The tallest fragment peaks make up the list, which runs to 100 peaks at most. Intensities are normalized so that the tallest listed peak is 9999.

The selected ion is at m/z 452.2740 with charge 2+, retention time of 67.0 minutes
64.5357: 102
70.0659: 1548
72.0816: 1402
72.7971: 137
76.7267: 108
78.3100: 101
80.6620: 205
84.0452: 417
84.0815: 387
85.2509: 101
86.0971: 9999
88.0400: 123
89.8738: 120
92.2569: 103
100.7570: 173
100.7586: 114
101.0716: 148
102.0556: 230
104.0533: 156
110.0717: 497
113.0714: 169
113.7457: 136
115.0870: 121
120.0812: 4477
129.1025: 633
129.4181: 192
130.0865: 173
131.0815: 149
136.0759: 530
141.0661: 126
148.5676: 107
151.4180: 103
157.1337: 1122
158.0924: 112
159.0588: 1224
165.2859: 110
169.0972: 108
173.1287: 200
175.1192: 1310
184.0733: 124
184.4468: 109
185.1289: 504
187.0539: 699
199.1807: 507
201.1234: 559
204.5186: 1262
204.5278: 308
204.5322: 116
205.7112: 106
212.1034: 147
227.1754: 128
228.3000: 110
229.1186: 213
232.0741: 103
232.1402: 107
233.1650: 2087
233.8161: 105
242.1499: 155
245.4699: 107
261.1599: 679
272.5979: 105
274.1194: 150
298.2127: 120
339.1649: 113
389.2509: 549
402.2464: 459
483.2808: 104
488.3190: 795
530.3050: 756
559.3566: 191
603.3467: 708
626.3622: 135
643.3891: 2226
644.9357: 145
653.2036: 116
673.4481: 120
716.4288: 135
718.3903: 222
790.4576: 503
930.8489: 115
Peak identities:
175.1192: y1 +R
402.2464: y3 +NL
530.3050: y4 +Q
643.3891: y5 +L
790.4576: y6 +F
261.1599: b2 +LF
158.0924: y1-17
626.3622: y5-17
233.1650: a2
242.1499: internal LQ
84.0452: Imm-Q-17
86.0971: Imm-L/I
101.0716: Imm-Q
120.0812: Imm-F
Call: LFLQNLR
Reliability: about even
Other candidates: IFLQNLR [about even]

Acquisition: The peptides come from proteins digested with trypsin. Instrument used: Q Exactive.